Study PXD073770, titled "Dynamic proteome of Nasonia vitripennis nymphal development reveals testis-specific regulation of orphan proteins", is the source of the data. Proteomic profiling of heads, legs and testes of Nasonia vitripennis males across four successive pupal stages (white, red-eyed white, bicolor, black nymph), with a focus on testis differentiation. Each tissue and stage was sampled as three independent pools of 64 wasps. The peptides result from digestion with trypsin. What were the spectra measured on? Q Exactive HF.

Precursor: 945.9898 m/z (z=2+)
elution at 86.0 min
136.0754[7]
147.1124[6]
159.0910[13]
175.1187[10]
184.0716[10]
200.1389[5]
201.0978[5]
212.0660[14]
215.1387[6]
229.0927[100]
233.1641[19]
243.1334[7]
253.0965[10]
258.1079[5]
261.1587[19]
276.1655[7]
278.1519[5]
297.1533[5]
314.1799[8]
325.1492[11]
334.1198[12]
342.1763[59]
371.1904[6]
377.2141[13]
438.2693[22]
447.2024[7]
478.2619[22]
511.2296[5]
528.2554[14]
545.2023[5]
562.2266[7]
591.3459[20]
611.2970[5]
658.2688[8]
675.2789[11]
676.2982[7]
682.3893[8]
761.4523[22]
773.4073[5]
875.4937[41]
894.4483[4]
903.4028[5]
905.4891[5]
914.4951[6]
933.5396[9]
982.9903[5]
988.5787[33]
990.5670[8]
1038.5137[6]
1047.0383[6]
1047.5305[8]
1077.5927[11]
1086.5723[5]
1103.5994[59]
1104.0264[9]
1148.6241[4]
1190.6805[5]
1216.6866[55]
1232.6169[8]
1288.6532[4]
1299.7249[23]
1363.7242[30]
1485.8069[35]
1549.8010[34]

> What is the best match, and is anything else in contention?
1) NNIWM(ox)LDINGLLTTTR (secure)

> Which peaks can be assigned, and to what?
{"Imm-W": 159.0910, "y1": 175.1187, "a2": 201.0978, "b2-NH3": 212.0660, "int. LT": 215.1387, "b2": 229.0927, "y2": 276.1655, "a3": 314.1799, "b3-NH3": 325.1492, "int. WM(ox)": 334.1198, "b3": 342.1763, "y3": 377.2141, "int. IWM(ox)": 447.2024, "y4": 478.2619, "b4-NH3": 511.2296, "b4": 528.2554, "y5": 591.3459, "b5-CH4SO": 611.2970, "b5-NH3": 658.2688, "y7": 761.4523, "y8": 875.4937, "b7": 903.4028, "y9": 988.5787, "y10-NH3": 1086.5723, "y10": 1103.5994, "y11": 1216.6866, "y12-CH4SO": 1299.7249, "y12": 1363.7242, "y13-CH4SO": 1485.8069, "y13": 1549.8010}